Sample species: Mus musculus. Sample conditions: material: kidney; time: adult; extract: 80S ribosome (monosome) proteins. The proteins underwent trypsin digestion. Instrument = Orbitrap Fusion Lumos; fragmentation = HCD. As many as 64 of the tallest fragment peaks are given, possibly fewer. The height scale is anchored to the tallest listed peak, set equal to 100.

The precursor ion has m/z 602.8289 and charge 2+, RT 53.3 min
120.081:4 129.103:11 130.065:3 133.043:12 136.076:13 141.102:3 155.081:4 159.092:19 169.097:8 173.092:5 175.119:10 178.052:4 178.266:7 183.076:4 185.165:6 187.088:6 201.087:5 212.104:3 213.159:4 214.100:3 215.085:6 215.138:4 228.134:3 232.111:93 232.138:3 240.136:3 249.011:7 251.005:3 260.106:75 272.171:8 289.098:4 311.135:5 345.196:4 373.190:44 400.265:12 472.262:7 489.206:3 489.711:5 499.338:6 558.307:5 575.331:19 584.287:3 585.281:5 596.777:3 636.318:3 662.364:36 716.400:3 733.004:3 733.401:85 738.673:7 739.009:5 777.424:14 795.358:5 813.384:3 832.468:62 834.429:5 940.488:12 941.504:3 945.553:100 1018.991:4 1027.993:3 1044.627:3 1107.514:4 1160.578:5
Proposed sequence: C[Carbamidomethyl]VLVASPGFVR (0.99)
Theoretical neutral mass: 1203.6434 Da; Error: -0.1 ppm; Intensity explained: 69%; Backbone bonds with an ion: 7 of 10; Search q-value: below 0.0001; Protein match: Protein pelota homolog (Pelo, Q80X73); Protein's organism: Mus musculus; Observed mass: 1203.643 Da; Residues the ladder does not order: P7-V10
Assigned peaks:
mz,ion
120.081,immonium F
133.043,a1
155.081,PG internal
175.119,y1
185.165,VL-CO internal
213.159,VL internal
232.111,a2
260.106,b2
345.196,a3
373.190,b3
472.262,b4
558.307,y5-NH3
575.331,y5
662.364,y6
733.401,y7
832.468,y8
945.553,y9
1044.627,y10